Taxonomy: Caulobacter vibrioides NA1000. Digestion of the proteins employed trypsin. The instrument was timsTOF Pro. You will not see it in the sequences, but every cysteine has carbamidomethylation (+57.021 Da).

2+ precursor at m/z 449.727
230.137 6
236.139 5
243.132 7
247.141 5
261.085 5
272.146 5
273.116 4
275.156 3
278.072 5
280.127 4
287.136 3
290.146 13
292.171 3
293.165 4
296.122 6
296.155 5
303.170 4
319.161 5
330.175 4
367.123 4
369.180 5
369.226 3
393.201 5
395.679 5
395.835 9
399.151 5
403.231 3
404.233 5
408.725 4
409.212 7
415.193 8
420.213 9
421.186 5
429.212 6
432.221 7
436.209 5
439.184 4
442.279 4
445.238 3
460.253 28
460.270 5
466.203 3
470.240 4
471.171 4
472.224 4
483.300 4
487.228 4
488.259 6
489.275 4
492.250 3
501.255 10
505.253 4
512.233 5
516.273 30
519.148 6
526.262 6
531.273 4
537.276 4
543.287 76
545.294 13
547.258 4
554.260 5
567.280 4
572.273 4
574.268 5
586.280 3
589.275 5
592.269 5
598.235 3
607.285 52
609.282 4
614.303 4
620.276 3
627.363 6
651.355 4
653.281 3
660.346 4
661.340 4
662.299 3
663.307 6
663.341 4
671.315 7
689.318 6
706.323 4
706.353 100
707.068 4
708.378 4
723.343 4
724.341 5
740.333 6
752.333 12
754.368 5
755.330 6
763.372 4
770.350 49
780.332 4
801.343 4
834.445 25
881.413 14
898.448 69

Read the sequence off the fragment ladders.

Given a precursor m/z of 449.727 and a charge of 2+, the neutral mass equals 897.439 Da.

y-ion ladder, read starting at the C-terminus, from H2O plus a proton (19.018):
y2 290.146: +271.128 = a gap consistent with D + R
y3 403.231: +113.085 = L/I
y4 460.253: +57.022 = G
y5 607.285: +147.032 = M(+15.99)
y6 770.350: +163.065 = Y
Final y -> MH+: 128.10 = K

b series from the N-terminal end, starting value H+ (1.007):
b2 292.171: +291.164 = a gap consistent with K + Y
b(n) 724.341: +432.170 = an unresolved gap
The last b ion falls 156.10 short of MH+ minus water, which corresponds to R

From b 724.341, y 290.146 and the neutral mass: 115.03 = D

The assignment is KYM(+15.99)GIDR, and calculation gives its mass as 897.438 Da. The mass differences alone cannot distinguish L from I.

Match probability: 99%
Peak labels:
mz,ion
273.12,y2-NH3
290.15,y2
292.17,b2
296.16,b5-H2O 2+
403.23,y3
421.19,b3-H2O
432.22,b4-CH4SO
460.25,y4
543.29,y5-CH4SO
589.28,y5-H2O
607.29,y5
706.32,b6-H2O
706.35,y6-CH4SO
724.34,b6
752.33,y6-H2O
770.35,y6
898.45,parent